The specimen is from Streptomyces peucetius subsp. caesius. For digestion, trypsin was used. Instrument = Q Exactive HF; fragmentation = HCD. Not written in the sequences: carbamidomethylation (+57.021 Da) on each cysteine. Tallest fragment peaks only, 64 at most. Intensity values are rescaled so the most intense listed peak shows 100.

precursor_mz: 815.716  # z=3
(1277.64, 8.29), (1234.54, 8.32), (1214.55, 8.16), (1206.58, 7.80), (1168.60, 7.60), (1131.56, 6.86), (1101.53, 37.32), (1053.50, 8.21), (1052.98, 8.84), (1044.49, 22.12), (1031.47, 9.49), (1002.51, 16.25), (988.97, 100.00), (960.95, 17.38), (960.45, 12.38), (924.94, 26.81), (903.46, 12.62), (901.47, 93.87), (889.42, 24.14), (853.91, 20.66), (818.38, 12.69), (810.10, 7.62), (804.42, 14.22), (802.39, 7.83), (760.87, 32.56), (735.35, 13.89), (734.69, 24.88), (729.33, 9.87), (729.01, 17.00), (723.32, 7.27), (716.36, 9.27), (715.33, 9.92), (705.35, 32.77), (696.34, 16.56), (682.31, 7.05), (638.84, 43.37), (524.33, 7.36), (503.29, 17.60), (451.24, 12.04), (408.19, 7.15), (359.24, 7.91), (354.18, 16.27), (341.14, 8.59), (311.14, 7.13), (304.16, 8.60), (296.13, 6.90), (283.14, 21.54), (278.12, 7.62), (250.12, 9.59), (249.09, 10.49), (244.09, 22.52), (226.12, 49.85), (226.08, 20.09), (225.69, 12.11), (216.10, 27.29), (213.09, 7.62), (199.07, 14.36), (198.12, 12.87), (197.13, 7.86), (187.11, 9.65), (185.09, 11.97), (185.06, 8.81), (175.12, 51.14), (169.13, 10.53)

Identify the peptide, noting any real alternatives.
NEPQGAAAADEDSYENELPLRR, probability 99%

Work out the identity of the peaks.
175.12: y1 | 638.84: y10²⁺ | 696.34: y11²⁺ | 760.87: y12²⁺ | 818.38: y13²⁺ | 853.91: y14²⁺ | 889.42: y15²⁺ | 924.94: y16²⁺ | 960.45: y17²⁺ | 988.97: y18²⁺ | 1052.98: y19²⁺ | 1101.53: y20²⁺ | 734.69: y20³⁺ | 244.09: b2 | 341.14: b3 | 524.33: y4-NH3 | 1044.49: y19-NH3²⁺ | 226.08: b2-H2O | 216.10: a2 | 198.12: internal-PQ-CO | 226.12: internal-PQ | 283.14: internal-PQG | 354.18: internal-PQGA | 960.95: y17²⁺ iso1